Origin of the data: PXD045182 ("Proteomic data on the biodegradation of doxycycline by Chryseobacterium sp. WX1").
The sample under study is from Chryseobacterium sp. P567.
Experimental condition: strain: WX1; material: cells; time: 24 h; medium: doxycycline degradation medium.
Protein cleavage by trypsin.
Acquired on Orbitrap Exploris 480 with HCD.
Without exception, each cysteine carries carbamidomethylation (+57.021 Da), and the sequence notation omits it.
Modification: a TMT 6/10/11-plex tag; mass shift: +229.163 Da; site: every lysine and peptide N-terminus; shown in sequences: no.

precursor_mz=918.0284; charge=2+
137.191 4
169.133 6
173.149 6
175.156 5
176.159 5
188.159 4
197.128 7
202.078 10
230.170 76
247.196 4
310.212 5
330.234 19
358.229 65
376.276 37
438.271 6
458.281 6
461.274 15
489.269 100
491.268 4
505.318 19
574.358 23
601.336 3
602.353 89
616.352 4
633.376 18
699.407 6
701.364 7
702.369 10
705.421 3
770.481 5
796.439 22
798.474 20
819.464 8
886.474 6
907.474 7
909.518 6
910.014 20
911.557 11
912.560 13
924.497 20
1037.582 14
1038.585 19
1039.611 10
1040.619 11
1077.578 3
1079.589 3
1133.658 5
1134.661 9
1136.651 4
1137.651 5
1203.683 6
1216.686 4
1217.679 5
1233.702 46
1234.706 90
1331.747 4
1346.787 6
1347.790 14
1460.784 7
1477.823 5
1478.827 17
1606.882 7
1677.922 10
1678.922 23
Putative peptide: QMLPVIQYQEK, 99%
PTMs: only the fixed ones
Chemical formula: C78[13C]8H141N17[15N]2O22S
Theoretical neutral mass: 1834.0428 Da
Error: -0.3 ppm
Share of listed intensity explained: 68%
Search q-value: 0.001
Measured neutral mass: 1834.042 Da
Order taken from the database: none
Fragment ions: 169.133 [internal-PV-CO], 197.128 [internal-PV], 230.170 [intact tag], 310.212 [internal-LPV], 330.234 [a1], 358.229 [b1], 376.276 [y1], 438.271 [internal-PVIQ], 461.274 [a2], 489.269 [b2], 505.318 [y2], 574.358 [a3], 601.336 [internal-PVIQY], 602.353 [b3], 616.352 [y3-NH3], 633.376 [y3], 699.407 [b4], 770.481 [a5], 796.439 [y4], 798.474 [b5], 907.474 [y5-NH3], 909.518 [precursor-NH3^2], 911.557 [b6], 924.497 [y5], 1037.582 [y6], 1039.611 [b7], 1040.619 [b7 M+1], 1136.651 [y7], 1137.651 [y7 M+1], 1216.686 [y8-NH3], 1217.679 [y8-NH3 M+1], 1233.702 [y8], 1346.787 [y9], 1477.823 [y10]